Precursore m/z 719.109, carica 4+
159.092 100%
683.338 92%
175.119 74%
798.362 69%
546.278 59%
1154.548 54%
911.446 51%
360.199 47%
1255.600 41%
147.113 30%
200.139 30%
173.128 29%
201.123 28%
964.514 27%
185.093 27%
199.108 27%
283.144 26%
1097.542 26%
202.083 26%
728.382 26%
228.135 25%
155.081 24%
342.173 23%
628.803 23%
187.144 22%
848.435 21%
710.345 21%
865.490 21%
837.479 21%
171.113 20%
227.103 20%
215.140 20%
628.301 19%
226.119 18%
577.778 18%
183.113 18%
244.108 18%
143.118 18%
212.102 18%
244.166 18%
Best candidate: KSEPRGPLINSEFYTGWLDHWGQR
Estimated probability: 90%
Modifications: none; Formula: C131H189N37O37; Monoisotopic mass: 2872.4045 Da; Intensity explained: 68%; Cleavages seen: 10 of 23; Protein match: Beta-galactosidase (GLB1, A0A3Q2ID54); Organism: Equus caballus
Peak annotations:
- y1, 175.12
- y3, 360.20
- y4, 546.28
- y5, 683.34
- y5^2, 342.17
- y6, 798.36
- y7, 911.45
- y9, 1154.55
- y9^2, 577.78
- y10, 1255.60
- y10^2, 628.30
- b8, 865.49
- b13^2, 728.38
- b2-NH3, 199.11
- internal GP, 155.08
- internal IN-CO, 200.14
- internal NS, 202.08
- internal EP, 227.10
- internal IN, 228.14
- internal GW, 244.11
- imm. W, 159.09
- y10^2 isotope, 628.80

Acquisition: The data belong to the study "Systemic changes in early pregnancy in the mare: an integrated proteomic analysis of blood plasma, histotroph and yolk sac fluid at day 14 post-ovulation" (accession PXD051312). The analysed material came from Equus caballus. Plasma lysed in Na2CO3 with inhibitors, sonicated, urea/thiourea denatured, reduced (DTT), alkylated (iodoacetamide), Lys-C/trypsin digested, lipids precipitated with formic acid, desalted; processed in batches of 12; LC-MS/MS on Orbitrap (Exactive Plus / Exploris 480). Enzyme used for proteolysis: trypsin. Dissociation method: HCD.